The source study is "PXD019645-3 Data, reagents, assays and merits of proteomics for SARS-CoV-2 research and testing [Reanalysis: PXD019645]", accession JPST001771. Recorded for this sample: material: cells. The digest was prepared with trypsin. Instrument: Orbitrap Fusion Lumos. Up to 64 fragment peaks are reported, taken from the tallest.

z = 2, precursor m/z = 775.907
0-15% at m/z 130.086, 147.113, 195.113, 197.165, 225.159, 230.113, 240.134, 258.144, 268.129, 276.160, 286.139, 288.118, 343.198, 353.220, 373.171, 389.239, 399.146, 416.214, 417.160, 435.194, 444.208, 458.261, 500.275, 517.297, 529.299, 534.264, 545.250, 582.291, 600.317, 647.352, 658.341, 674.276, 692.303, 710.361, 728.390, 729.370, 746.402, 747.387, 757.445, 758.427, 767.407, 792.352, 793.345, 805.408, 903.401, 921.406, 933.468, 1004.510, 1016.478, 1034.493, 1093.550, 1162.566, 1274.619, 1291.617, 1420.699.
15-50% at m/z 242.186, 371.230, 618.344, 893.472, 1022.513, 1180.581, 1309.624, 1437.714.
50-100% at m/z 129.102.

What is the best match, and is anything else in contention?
{"LKESAEFQTQLEK": "99%"}

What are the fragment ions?
129.10 y(1)-H2O, 130.09 y(1)-NH3, 147.11 y(1), 225.16 b(2)-NH3, 230.11 internal QT, 242.19 b(2), 258.14 y(2)-H2O, 288.12 internal ESA, 343.20 internal TQL, 353.22 b(3)-H2O, 371.23 b(3), 389.24 y(3), 416.21 internal KESA, 417.16 internal ESAE, 458.26 b(4), 500.28 y(4)-NH3, 517.30 y(4), 529.30 b(5), 618.34 y(5), 658.34 b(6), 710.36 y(12)-H2O++, 728.39 y(6)-H2O, 729.37 y(6)-NH3, 746.40 y(6), 805.41 b(7), 893.47 y(7), 933.47 b(8), 1004.51 y(8)-H2O, 1022.51 y(8), 1093.55 y(9), 1162.57 b(10), 1180.58 y(10), 1291.62 y(11)-H2O, 1309.62 y(11), 1420.70 y(12)-NH3, 1437.71 y(12)

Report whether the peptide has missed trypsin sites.
Yes: after K2 (1 in all).

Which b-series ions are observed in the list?
b2, b3, b4, b5, b6, b7, b8 and b10.

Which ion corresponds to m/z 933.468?
m/z 933.468 is b(8): the first 8 residues (LKESAEFQ), charge 1+.

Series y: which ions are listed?
y1, y3, y4, y5, y6, y7, y8, y9, y10, y11 and y12.